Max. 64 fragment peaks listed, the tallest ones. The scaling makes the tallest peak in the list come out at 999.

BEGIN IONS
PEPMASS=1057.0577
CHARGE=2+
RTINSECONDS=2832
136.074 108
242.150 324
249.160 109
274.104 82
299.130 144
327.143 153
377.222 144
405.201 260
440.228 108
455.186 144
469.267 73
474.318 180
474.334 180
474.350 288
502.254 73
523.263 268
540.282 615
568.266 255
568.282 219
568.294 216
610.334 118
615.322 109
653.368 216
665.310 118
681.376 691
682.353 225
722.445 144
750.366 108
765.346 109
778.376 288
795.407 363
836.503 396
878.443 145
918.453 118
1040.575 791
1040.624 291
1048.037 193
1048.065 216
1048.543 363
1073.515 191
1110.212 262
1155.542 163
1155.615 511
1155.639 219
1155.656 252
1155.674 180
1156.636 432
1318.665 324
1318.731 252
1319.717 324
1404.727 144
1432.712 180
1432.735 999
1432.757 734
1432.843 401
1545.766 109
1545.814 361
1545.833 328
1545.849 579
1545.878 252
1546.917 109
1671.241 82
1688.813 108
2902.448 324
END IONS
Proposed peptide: AGIYYLNYDGFNTFTILK 0.99
PTMs: none | Formula: C102H145N21O28 | Calculated mass: 2112.0568 Da | Share of listed intensity explained: 39% | Bond coverage: 9 of 17 | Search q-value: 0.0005 | Measured neutral mass: 2112.101 Da | Order not fixed by the main ion series: A1-I3, G10-F11, T13-F14, T15-K18
Assigned peaks:
136.074 → Imm-Y
242.150 → b3
474.334 → y4
540.282 → a5
568.282 → b5
653.368 → a6
681.376 → b6
722.445 → y6
778.376 → b7-NH3
795.407 → b7
836.503 → y7
1040.575 → y9
1048.037 → precursor-H2O++
1048.543 → precursor-NH3++
1073.515 → b9
1155.615 → y10
1318.665 → y11
1432.712 → y12
1545.814 → y13

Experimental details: Sample: Mus musculus. The study identifies urinary proteins that rise when proximal tubular endocytic uptake via megalin is lost. Urine from conditional megalin knockout mice was compared with control mice, and urine from cilastatin-treated C57BL/6J mice with vehicle-treated mice, with four mice per group and two injections per sample. Conditions of this sample: material: urine. Proteins were cut into peptides with trypsin. Note that the instrument was TripleTOF 5600.